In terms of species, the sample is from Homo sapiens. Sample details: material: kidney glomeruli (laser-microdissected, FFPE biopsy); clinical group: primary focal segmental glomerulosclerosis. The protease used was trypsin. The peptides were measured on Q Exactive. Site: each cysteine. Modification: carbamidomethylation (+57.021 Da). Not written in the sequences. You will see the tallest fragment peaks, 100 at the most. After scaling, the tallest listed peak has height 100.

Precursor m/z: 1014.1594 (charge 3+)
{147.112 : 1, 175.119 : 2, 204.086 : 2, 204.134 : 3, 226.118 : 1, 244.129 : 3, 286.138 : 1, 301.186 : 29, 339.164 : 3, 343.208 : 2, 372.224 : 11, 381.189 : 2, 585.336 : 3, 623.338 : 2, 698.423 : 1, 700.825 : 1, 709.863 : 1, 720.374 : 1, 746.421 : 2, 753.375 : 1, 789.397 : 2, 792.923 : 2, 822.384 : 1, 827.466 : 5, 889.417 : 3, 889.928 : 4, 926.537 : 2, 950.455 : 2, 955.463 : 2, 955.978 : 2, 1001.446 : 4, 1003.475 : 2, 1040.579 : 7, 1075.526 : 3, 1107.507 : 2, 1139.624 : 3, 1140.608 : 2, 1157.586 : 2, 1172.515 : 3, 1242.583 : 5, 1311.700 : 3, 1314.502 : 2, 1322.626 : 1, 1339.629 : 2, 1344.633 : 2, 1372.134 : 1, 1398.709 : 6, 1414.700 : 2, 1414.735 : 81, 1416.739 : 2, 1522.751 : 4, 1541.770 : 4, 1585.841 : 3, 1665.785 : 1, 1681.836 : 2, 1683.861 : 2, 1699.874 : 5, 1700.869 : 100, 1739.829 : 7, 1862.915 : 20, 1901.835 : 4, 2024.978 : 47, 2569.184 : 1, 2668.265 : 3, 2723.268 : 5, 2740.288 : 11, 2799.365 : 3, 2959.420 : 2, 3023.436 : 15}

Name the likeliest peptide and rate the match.
KN[Deamidated]HKEEM[Oxidation]SQLTGQNSGDVNVEINVAPGK
Est. probability: 0.95

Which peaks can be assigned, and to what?
301.186 = y3, 372.224 = y4, 2740.288 = b25, 1040.579 = y10, 1398.709 = y14, 1242.583 = b10, 827.466 = y8, 2723.268 = b25-NH3, 1901.835 = b17, 1001.446 = b8, 1311.700 = y13, 585.336 = y6, 204.134 = y2, 244.129 = b2, 1139.624 = y11, 1107.507 = b20++, 926.537 = y9, 381.189 = b3, 1665.785 = b15-CH4SO, 147.112 = y1, 226.118 = b2-H2O, 700.825 = b12++, 698.423 = y7

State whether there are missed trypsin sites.
Count: 2. Location: after K1 and K4.

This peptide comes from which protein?
Keratin, type I cytoskeletal 9 (KRT9, P35527), residues 290 to 317.

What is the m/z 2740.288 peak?
m/z 2740.288, ion b25, the first 25 residues (KNHKEEMSQLTGQNSGDVNVEINVA), charge 1+.

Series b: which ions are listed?
b2, b3, b8, b10, b12, b17, b20 and b25.